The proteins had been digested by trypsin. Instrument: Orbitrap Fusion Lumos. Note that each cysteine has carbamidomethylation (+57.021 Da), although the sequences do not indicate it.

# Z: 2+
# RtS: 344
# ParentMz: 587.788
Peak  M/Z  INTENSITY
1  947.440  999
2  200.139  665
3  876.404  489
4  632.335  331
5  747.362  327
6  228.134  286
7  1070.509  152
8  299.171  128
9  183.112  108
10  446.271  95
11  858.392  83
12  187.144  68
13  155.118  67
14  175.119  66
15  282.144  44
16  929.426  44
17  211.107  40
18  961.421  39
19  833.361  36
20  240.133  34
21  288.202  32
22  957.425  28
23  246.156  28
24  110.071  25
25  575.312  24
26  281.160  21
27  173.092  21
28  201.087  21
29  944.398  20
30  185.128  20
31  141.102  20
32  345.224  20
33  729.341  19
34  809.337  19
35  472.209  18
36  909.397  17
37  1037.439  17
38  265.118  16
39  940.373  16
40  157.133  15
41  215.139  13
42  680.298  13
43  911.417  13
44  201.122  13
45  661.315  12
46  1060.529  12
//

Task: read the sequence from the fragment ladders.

Precursor m/z 587.788 at 2+ works out to 1173.561 Da neutral mass.

y ladder (C-terminus first), start = water + proton (19.018):
y1 175.119: +156.101 = R
y2 246.156: +71.037 = A
y3 345.224: +99.068 = V
y4 446.271: +101.047 = T
y5 575.312: +129.041 = E
y6 632.335: +57.023 = G
y7 747.362: +115.027 = D
y8 876.404: +129.042 = E
y9 947.440: +71.036 = A
y10 1060.529: +113.089 = L/I
Subtracting the last y ion from MH+: 114.04 = N

Start at 1.007 (a proton) and follow the b series from the N-terminus:
b2 228.134: +227.127 = maybe A + R, or L/I + N, or Q + V; order not shown
b3 299.171: +71.037 = A
b(n) 929.426: +630.255 = an unassigned stretch
Last b ion to MH+ minus water: 227.13 = maybe A + R, or L/I + N, or Q + V; order not shown

matched_peptide = NLAEDGETVAR; calculated_mass = 1173.563 Da. Telling L from I takes more than these masses.

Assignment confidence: confident
Peak annotations:
m/z 175.12: y1
m/z 246.16: y2
m/z 345.22: y3
m/z 446.27: y4
m/z 575.31: y5
m/z 632.34: y6
m/z 747.36: y7
m/z 876.40: y8
m/z 947.44: y9
m/z 1060.53: y10
m/z 228.13: b2
m/z 299.17: b3
m/z 929.43: b9
m/z 858.39: y8-18
m/z 211.11: b2-17
m/z 281.16: b3-18
m/z 282.14: b3-17
m/z 911.42: b9-18
m/z 200.14: a2
m/z 157.13: int LA-28
m/z 173.09: int AE-28
m/z 183.11: int TV-18
m/z 185.13: int LA
m/z 201.09: int AE
m/z 201.12: int TV